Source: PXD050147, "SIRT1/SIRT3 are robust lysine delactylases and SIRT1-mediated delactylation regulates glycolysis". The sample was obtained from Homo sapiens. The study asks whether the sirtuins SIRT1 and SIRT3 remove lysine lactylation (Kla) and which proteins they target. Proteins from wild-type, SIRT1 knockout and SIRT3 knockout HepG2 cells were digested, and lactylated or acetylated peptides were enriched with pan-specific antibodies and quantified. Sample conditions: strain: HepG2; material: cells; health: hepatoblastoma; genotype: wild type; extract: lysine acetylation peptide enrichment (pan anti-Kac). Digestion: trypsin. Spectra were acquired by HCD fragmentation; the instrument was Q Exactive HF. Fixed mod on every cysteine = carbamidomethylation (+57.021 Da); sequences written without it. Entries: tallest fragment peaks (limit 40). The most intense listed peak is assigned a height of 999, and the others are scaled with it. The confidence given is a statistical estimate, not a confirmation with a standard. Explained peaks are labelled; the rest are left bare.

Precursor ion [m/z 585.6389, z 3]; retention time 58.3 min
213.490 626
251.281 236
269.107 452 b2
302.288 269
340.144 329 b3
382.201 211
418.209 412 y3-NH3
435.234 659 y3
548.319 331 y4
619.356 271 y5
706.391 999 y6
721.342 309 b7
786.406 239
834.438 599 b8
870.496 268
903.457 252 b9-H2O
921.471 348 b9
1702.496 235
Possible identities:
#1 MHAPGK[Acetyl]GLSQSALPYR | almost certain, 99%
Modifications: acetylation on K6
Chemical formula: C77H123N23O22S
Calculated mass: 1753.8934 Da
Error: +0.9 ppm
Explained intensity: 70%
Backbone bonds with an ion: 9 of 15
Observed mass: 1753.895 Da